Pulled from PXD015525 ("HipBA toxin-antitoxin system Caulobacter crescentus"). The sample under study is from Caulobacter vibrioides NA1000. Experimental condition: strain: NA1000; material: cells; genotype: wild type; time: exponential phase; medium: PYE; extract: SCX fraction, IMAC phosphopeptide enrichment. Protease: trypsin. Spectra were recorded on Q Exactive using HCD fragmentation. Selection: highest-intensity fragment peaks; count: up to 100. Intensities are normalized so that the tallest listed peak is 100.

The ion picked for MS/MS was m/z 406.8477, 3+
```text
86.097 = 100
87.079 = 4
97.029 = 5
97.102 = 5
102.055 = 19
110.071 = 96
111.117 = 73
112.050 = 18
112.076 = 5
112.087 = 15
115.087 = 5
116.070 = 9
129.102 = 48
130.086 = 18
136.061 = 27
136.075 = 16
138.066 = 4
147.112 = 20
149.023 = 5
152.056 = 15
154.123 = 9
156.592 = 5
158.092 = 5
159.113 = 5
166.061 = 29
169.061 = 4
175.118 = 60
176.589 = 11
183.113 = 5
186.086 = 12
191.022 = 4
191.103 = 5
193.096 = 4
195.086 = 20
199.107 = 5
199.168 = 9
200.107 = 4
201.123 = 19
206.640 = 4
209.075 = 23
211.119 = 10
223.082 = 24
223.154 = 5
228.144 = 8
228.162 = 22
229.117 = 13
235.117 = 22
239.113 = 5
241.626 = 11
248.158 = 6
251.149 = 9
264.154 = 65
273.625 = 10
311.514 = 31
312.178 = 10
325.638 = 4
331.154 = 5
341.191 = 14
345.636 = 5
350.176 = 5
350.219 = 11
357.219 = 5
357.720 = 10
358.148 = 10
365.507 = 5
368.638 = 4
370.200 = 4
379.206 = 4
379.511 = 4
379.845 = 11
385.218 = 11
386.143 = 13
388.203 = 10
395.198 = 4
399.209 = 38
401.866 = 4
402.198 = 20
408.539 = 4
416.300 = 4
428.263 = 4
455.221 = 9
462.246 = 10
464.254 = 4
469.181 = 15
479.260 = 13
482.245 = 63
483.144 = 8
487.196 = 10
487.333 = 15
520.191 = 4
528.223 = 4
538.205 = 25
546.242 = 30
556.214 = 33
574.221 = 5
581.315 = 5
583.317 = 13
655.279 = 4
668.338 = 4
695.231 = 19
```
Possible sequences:
1. [Formyl]-HGYTSVM[Oxidation]SHR [0.75]
2. something else [0.25]
Measured neutral mass: 1217.521 Da
Explained peaks:
- immonium H, 110.071
- y4-CH4SO, 482.245
- y1, 175.118
- y3, 399.209
- b5-H2O, 556.214
- y4, 546.242
- b1, 166.061
- b2, 223.082
- a2, 195.086
- immonium Y, 136.075
- immonium R-NH3, 112.087
- b4-H2O, 469.181
- b3, 386.143
- y4-CH4SO²⁺, 241.626
- b4, 487.196
- a3, 358.148
- y2, 312.178
- y4²⁺, 273.625
- b5, 574.221
- y5-CH4SO, 581.315
- y2²⁺, 156.592
- y1-NH3, 158.092
- y3-H2O²⁺, 191.103
- a1, 138.066
- y3²⁺, 200.107
- b6-H2O, 655.279